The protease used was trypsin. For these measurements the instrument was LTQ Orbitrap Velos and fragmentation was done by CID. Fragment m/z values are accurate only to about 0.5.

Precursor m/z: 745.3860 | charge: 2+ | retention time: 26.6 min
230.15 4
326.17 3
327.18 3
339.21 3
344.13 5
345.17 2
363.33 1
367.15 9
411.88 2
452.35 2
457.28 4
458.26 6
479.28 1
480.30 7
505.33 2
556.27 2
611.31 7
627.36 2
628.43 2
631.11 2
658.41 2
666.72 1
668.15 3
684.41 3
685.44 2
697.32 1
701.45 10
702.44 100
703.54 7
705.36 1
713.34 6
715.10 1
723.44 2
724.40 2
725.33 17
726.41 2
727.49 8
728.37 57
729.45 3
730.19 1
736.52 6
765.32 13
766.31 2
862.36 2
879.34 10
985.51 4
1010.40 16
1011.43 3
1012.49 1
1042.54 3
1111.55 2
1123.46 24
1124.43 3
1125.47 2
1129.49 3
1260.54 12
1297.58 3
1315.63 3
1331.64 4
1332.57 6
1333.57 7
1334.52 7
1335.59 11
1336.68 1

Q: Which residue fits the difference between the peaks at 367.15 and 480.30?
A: The gap equals 113.15 and corresponds to leucine or isoleucine (L/I), which has a residue mass of 113.08.

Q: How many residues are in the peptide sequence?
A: Its length is 10 residues.

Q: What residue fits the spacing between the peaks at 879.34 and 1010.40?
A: The gap comes to 131.06. The residue that fits is methionine (M), residue mass 131.04.

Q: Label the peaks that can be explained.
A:
ion	m/z
y5	668.15
y6	765.32
y7	879.34
y8	1010.40
y9	1123.46
b1	367.15
b2	480.30
b3	611.31
b4	725.33
b6	985.51
b7	1042.54
b8	1129.49
b9	1315.63
y2-NH3	344.13
b8-H2O	1111.55
b9-H2O	1297.58
a1	339.21
parent-H2O²⁺	736.52
b4 iso1	726.41
y6 iso1	766.31
y8 iso1	1011.43
y9 iso1	1124.43

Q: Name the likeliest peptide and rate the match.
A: [TMT6plex]-HLMNPYGSWR, high, 99%

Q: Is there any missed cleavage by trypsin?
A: Count: 0.

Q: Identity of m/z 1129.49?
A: Peak at m/z 1129.49, assigned b8: the first 8 residues (HLMNPYGS), charge 1+.

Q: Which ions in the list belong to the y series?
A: y5, y6, y7, y8 and y9.